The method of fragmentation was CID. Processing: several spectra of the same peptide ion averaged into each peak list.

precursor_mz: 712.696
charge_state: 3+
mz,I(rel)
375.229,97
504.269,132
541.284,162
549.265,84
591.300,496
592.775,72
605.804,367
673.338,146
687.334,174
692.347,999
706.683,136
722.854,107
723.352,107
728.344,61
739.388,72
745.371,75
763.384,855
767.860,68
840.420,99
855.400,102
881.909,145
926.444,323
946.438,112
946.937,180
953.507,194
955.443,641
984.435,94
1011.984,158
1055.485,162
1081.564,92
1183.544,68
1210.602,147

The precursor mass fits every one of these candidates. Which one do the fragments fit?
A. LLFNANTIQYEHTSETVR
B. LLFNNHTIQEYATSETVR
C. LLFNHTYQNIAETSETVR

Candidate B. b and y ion matches: 8 for A, 20 for B and 8 for C.

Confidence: very strong
Marked peaks: y3 = 375.229, y4 = 504.269, b9²⁺ = 541.284, y5 = 591.300, b10²⁺ = 605.804, b11²⁺ = 687.334, y6 = 692.347, prec-H2O³⁺ = 706.683, b12²⁺ = 722.854, b12²⁺ M+1 = 723.352, y7-H2O = 745.371, y7 = 763.384, y13²⁺ = 767.860, b7 = 840.420, y15²⁺ = 881.909, y8 = 926.444, y16-H2O²⁺ = 946.438, y16-NH3²⁺ = 946.937, b8 = 953.507, y16²⁺ = 955.443, y17²⁺ = 1011.984, y9 = 1055.485, b9 = 1081.564, y10 = 1183.544, b10 = 1210.602